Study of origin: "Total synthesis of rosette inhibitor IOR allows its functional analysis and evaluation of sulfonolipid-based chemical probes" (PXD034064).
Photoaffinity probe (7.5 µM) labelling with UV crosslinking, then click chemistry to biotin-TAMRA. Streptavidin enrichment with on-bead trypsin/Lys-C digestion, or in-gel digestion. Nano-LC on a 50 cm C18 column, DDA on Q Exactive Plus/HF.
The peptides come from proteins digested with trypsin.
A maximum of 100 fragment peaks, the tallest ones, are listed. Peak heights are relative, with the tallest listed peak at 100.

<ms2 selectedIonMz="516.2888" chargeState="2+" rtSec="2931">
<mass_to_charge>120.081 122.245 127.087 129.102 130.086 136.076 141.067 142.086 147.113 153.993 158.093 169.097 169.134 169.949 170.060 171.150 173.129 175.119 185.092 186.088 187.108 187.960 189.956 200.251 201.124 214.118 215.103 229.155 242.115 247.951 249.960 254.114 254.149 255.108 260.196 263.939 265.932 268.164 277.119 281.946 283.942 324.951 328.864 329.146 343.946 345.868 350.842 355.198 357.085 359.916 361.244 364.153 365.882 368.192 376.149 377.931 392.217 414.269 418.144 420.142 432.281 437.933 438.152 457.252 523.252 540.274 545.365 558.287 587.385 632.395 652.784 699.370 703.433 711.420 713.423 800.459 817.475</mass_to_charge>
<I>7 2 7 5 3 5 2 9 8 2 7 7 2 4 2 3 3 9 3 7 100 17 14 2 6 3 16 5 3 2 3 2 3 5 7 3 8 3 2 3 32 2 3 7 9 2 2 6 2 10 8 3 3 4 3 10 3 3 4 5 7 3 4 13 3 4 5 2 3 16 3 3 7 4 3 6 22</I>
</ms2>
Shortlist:
- DVNASIATIK, 99%
Modifications: none; Formula: C44H78N12O16; Error: -2.7 ppm; Explained intensity: 39%; Backbone bonds with an ion: 8 of 9; Neutral mass: 1030.563 Da; Order taken from the database: D1-V2
Identified fragments: 187.108 -> a2 | 817.475 -> y8 | 215.103 -> b2 | 632.395 -> y6 | 147.113 -> y1 | 361.244 -> y3 | 329.146 -> b3 | 260.196 -> y2 | 432.281 -> y4 | 703.433 -> y7 | 129.102 -> y1-H2O | 545.365 -> y5 | 414.269 -> y4-H2O | 130.086 -> y1-NH3